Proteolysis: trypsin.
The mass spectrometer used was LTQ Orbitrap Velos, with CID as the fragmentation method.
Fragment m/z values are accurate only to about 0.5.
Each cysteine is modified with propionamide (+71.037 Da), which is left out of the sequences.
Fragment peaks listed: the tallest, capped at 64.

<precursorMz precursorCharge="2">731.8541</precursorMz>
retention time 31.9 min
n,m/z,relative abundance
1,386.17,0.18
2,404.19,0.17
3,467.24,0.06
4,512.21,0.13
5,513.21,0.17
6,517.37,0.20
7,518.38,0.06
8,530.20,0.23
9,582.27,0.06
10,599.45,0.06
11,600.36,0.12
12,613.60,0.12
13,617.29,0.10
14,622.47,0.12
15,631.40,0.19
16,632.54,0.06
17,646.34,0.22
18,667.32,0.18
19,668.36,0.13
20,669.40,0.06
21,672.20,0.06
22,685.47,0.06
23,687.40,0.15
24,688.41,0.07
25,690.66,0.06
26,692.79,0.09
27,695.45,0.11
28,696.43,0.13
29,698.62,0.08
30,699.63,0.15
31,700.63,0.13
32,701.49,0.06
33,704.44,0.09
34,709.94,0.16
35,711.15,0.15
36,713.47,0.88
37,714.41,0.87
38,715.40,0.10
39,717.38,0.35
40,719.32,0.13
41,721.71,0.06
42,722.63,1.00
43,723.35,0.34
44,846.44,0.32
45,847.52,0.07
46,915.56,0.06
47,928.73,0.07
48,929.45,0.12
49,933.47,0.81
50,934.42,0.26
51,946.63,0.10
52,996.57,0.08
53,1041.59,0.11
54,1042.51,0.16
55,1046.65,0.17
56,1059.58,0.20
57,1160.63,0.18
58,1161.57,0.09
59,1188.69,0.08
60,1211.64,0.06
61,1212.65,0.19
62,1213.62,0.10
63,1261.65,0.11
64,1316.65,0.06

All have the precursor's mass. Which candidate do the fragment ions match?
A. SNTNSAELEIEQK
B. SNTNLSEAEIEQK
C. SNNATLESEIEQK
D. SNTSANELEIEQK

B: SNTNLSEAEIEQK.

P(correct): 0.99
Fragment matches:
- 404.19: y3
- 467.24: y8++
- 512.21: b5-H2O
- 513.21: b5-NH3
- 517.37: y4
- 518.38: y4 M+1
- 530.20: b5
- 600.36: b6-NH3
- 617.29: b6
- 631.40: y11++
- 646.34: y5
- 717.38: y6
- 722.63: prec-H2O++
- 846.44: y7
- 847.52: y7 M+1
- 915.56: y8-H2O
- 929.45: b9-NH3
- 933.47: y8
- 934.42: y8 M+1
- 1041.59: b10-H2O
- 1042.51: b10-NH3
- 1046.65: y9
- 1059.58: b10
- 1160.63: y10
- 1161.57: y10 M+1
- 1188.69: b11
- 1261.65: y11
- 1316.65: b12